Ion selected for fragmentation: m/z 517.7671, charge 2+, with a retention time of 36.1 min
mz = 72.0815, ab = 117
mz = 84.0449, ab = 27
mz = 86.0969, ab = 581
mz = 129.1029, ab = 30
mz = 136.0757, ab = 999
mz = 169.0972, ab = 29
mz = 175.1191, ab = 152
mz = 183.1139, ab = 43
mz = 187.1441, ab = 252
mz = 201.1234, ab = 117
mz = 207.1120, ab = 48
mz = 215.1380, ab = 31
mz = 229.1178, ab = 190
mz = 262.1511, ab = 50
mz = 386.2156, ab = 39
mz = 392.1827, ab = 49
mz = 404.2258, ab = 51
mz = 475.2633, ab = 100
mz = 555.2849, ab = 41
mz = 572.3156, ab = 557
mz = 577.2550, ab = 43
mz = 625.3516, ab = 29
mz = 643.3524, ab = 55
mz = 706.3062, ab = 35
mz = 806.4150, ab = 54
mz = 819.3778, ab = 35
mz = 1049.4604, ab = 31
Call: LDYAPAGATR
Confidence: confident
Not ruled out: none
Molecular formula: C45H71N13O15
Calculated monoisotopic mass: 1033.5193 Da
Mass error: +0.4 ppm
Matched intensity: 80%
Cleavages seen: 6 of 9
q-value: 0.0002
Neutral mass: 1033.520 Da
Labelled peaks: 175.1191 is y(1), 404.2258 is y(4), 475.2633 is y(5), 572.3156 is y(6), 643.3524 is y(7), 806.4150 is y(8), 229.1178 is b(2), 392.1827 is b(3), 386.2156 is y(4)-H2O, 555.2849 is y(6)-NH3, 201.1234 is a(2), 169.0972 is AP internal, 86.0969 is L/I immonium, 136.0757 is Y immonium

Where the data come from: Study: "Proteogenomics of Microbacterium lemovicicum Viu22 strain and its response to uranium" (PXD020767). Organism: Microbacterium sp. LEw-1055. Sample conditions: strain: Viu22. Digestion protease: trypsin. What were the spectra measured on? Q Exactive HF.